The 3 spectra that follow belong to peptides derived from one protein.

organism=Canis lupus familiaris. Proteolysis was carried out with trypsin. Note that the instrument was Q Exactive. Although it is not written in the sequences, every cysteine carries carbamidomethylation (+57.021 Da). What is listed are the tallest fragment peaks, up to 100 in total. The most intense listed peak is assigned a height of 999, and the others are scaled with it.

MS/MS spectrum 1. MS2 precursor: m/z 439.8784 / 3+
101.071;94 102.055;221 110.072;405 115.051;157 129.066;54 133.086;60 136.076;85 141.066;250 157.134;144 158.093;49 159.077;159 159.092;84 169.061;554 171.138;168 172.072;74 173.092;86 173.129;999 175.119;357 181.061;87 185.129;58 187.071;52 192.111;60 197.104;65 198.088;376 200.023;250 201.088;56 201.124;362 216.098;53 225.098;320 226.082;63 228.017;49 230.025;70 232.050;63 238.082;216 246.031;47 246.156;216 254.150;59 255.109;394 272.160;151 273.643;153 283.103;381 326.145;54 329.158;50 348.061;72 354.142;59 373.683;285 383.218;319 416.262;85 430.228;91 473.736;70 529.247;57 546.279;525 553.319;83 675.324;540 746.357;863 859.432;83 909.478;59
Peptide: EGGGASLAEYHAR (confidence 0.99)
Peak assignments: internal GA-CO = 101.07, a(1) = 102.06, immonium H = 110.07, internal GG = 115.05, internal GA = 129.07, immonium Y = 136.08, internal LA-CO = 157.13, y(1)-NH3 = 158.09, a(2) = 159.08, b(2)-H2O = 169.06, internal GGG = 172.07, internal AE-CO = 173.09, internal SL-CO = 173.13, y(1) = 175.12, internal LA = 185.13, b(2) = 187.07, y(3)++ = 192.11, internal AE = 201.09, internal SL = 201.12, a(3) = 216.10, b(3)-H2O = 226.08, y(2) = 246.16, internal ASL-H2O = 254.15, internal ASL = 272.16, y(4)++ = 273.64, b(4)-H2O = 283.10, y(5)-H2O++ = 329.16, b(5)-H2O = 354.14, y(6)++ = 373.68, y(3) = 383.22, y(7)++ = 430.23, y(8)++ = 473.74, y(4)-NH3 = 529.25, y(4) = 546.28, y(5) = 675.32, y(6) = 746.36

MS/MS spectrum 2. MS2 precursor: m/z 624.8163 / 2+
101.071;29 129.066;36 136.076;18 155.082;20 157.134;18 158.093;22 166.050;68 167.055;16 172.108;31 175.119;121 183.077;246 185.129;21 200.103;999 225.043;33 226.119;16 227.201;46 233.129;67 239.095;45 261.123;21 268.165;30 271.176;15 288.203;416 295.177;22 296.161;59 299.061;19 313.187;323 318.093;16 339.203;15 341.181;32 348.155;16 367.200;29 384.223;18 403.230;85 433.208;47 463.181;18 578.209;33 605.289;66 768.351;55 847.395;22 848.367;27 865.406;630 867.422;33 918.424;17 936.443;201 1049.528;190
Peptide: AQLAPYSDDLR (confidence 0.99)
Peak assignments: immonium Q = 101.07, immonium Y = 136.08, internal LA-CO = 157.13, y(1)-NH3 = 158.09, a(2) = 172.11, y(1) = 175.12, b(2)-NH3 = 183.08, internal LA = 185.13, b(2) = 200.10, internal PY-CO = 233.13, internal PY = 261.12, y(2)-NH3 = 271.18, y(2) = 288.20, b(3)-H2O = 295.18, b(3)-NH3 = 296.16, b(3) = 313.19, internal SDD = 318.09, internal PYS = 348.16, b(4)-NH3 = 367.20, b(4) = 384.22, y(3) = 403.23, y(7)++ = 433.21, internal PYSD = 463.18, internal PYSDD = 578.21, y(5) = 605.29, y(6) = 768.35, y(7)-H2O = 847.40, y(7) = 865.41, y(8) = 936.44, y(9) = 1049.53

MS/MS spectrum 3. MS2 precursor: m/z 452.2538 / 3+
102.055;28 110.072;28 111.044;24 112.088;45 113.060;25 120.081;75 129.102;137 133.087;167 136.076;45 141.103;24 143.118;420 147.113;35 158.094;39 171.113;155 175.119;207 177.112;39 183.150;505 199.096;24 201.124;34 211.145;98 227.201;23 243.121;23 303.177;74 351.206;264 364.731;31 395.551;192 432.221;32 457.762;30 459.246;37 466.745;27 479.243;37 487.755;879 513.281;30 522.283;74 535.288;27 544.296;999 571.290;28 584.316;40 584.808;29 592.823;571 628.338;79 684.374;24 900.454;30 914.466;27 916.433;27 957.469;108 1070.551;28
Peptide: VAPLGSELREGAR (confidence 0.99)
Peak assignments: immonium E = 102.06, immonium R-NH3 = 112.09, a(2) = 143.12, y(1)-NH3 = 158.09, b(2) = 171.11, y(1) = 175.12, internal PL-CO = 183.15, internal PL = 211.15, y(3) = 303.18, y(6)++ = 351.21, y(11)+++ = 395.55, y(4) = 432.22, y(8)++ = 459.25, y(9)-NH3++ = 479.24, y(9)++ = 487.76, y(10)-H2O++ = 535.29, y(10)++ = 544.30, y(5)-NH3 = 571.29, y(11)-NH3++ = 584.32, y(11)++ = 592.82, y(12)++ = 628.34, y(6)-NH3 = 684.37, y(8)-NH3 = 900.45, y(9)-NH3 = 957.47, y(10)-NH3 = 1070.55

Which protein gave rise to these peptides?
Apolipoprotein A-I (APOA1, P02648).

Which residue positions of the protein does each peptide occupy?
VAPLGSELREGAR (142-154), AQLAPYSDDLR (184-194), EGGGASLAEYHAR (206-218).

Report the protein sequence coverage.
Coverage by residue: 37 of 266 (14%).